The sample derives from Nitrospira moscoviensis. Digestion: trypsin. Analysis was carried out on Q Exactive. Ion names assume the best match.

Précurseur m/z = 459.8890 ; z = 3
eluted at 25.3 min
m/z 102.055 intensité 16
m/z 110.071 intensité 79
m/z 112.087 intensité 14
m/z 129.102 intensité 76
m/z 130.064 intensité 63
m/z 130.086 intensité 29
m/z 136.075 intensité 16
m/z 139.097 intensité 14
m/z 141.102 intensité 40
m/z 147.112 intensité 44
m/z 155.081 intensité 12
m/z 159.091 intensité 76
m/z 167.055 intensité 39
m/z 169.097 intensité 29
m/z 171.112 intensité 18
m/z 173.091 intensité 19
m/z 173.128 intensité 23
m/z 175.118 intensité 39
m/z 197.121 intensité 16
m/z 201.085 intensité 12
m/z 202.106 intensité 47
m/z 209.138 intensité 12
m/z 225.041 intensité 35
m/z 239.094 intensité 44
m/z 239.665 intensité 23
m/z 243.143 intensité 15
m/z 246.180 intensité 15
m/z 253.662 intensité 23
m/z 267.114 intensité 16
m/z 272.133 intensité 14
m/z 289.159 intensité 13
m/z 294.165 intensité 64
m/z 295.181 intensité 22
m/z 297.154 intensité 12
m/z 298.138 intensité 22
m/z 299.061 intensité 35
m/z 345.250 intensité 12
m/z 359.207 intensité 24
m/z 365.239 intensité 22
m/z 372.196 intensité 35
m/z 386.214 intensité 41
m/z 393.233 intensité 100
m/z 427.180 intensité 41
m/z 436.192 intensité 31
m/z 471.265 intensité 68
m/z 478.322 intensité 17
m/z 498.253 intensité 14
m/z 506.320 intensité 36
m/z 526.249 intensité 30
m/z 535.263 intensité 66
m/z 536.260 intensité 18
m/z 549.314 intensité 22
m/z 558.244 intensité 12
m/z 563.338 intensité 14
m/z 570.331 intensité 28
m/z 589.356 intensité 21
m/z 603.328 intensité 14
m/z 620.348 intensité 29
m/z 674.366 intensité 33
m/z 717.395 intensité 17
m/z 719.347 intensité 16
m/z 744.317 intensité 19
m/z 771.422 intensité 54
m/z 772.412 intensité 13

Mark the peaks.
102.055 E immonium; 112.087 R-NH3 immonium; 159.091 W immonium; 175.118 y1; 243.143 b2; 272.133 y2-NH3; 289.159 y2; 372.196 y3-CH4SO; 436.192 y3; 471.265 y4-CH4SO; 535.263 y4; 558.244 b5; 570.331 y5-CH4SO; 744.317 b6

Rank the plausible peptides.
1) NKEGEWVVM(+15.99)NR (almost certain)
Apparently also in the isolation window: RHVLTPAEEVVK, 3+, precursor 459.93. Ions: 147.112 y1; 246.180 y2; 294.165 b2; 393.233 b3; 603.328 y5; 674.366 y6; 771.422 y7